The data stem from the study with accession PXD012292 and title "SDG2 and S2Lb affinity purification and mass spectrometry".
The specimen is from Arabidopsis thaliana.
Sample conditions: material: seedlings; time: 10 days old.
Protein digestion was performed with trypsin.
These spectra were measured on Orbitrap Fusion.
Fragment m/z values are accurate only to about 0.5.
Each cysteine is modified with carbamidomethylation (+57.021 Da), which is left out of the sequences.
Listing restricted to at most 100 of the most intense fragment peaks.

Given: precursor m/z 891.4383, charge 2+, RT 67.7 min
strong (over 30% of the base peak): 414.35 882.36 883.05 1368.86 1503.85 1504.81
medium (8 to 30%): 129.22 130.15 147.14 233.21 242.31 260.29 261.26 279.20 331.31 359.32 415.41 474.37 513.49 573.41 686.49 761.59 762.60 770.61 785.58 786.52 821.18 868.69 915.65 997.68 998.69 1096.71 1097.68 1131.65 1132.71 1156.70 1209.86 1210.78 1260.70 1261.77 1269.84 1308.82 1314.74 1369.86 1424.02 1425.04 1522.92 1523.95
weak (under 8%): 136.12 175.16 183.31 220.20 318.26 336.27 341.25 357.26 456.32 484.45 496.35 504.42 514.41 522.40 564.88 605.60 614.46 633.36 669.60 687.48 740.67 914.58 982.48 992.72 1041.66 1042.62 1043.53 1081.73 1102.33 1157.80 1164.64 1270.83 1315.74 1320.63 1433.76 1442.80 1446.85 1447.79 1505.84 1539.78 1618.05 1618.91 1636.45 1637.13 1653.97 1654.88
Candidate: [+42.0106]-VHGWETDDVEQIAIK [likely]
Measured neutral mass: 1780.862 Da
Peak assignments: 147.14 (y1), 260.29 (y2), 331.31 (y3), 915.65 (y8), 1131.65 (y10), 1260.70 (y11), 1446.85 (y12), 1503.85 (y13), 821.18 (y14²⁺), 279.20 (b2), 336.27 (b3), 522.40 (b4), 982.48 (b8), 129.22 (y1-H2O), 242.31 (y2-H2O), 261.26 (b2-H2O), 318.26 (b3-H2O), 504.42 (b4-H2O), 633.36 (b5-H2O), 1320.63 (b11-H2O), 1433.76 (b12-H2O), 882.36 (precursor-H2O²⁺), 1132.71 (y10+i), 1261.77 (y11+i), 1504.81 (y13+i)